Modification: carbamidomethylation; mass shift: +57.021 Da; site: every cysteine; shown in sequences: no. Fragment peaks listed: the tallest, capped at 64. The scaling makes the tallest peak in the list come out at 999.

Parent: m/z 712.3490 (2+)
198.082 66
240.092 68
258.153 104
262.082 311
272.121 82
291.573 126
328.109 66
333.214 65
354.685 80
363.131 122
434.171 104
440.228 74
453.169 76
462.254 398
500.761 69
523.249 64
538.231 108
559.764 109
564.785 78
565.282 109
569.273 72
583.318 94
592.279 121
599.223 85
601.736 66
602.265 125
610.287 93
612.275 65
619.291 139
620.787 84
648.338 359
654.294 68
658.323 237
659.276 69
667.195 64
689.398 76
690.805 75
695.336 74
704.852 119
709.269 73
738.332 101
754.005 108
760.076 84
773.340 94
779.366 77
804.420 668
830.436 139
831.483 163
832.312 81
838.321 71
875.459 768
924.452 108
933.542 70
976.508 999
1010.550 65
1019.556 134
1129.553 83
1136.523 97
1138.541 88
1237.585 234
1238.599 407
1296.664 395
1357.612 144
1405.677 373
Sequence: SVTCTAGVWSEVK
Probability: 99%
Lower-ranked matches: none
Modified residues: only the fixed ones | Formula: C61H98N16O21S | Precursor error: +1.5 ppm | Matched intensity: 46% | Bond coverage: 7 of 12 | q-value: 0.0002
Fragment matches:
int(TC): 262.08
int(TCT): 363.13
int(TCTA): 434.17
y4: 462.25
y10-H2O²⁺: 559.76
b6-H2O: 602.27
y11-H2O²⁺: 610.29
y11²⁺: 619.29
y5: 648.34
b7-H2O: 659.28
y7: 804.42
y8: 875.46
y9: 976.51
y10: 1136.52
y11: 1237.59

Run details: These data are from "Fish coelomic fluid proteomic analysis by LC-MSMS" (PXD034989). The proteins were cleaved with trypsin. Mass spectrometer used: timsTOF Pro.